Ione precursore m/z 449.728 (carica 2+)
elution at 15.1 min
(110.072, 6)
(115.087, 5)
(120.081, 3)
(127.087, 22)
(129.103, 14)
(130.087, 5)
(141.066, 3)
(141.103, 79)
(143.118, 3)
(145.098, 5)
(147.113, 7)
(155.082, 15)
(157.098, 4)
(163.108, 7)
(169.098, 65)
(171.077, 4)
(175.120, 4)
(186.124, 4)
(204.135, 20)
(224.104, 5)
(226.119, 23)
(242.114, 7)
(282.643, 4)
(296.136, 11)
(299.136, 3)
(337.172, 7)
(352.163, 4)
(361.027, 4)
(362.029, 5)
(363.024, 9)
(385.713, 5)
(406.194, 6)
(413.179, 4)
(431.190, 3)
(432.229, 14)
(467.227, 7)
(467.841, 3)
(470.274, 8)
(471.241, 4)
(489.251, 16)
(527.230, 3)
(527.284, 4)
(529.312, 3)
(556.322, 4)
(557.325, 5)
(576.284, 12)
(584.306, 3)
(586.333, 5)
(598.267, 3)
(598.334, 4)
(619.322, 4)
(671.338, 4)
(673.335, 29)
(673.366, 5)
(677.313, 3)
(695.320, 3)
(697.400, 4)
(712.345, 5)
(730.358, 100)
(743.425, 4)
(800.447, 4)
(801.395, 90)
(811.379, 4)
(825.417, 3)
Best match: PAGPSGPMGK (prob. 0.99)
Modified residues: none
Molecular formula: C38H63N11O12S
Backbone bonds with an ion: 8 of 9
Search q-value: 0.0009
Precursor neutral mass: 897.441 Da
Cleavage: one end was not made by the enzyme
Matched peaks: 730.358 is y8, 801.395 is y9, 141.103 is a2, 169.098 is b2, 673.335 is y7, 226.119 is b3, 127.087 is int. GP-CO, 204.135 is y2, 489.251 is y5, 155.082 is int. GP, 129.103 is y1-H2O, 432.229 is y4, 576.284 is y6, 147.113 is y1, 337.172 is y7++, 242.114 is int. GPS, 467.227 is b6, 712.345 is y8-H2O, 130.087 is y1-NH3, 224.104 is int. GPS-H2O, 186.124 is y2-H2O, 527.230 is int. PSGPMG, 677.313 is b8-H2O, 695.320 is b8, 299.136 is int. GPSG

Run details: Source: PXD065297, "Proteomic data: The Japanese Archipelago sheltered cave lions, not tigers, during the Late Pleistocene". Large felid subfossils from the Japanese Archipelago, long assumed to be tigers, were examined by ancient DNA, palaeoproteomics and radiocarbon dating to resolve their identity. Palaeoproteomics checked ancient bone peptides for lion- or tiger-diagnostic variants, using reference proteomes generated from bones of a modern museum lion and tiger; these runs are the modern reference specimens. Sample conditions: organism: Panthera leo; material: bone; setting: modern museum specimen; extract: ammonium bicarbonate extraction, trypsin digestion. The peptides come from proteins digested with trypsin. The mass spectrometer used was Orbitrap Exploris 480, with HCD as the fragmentation method.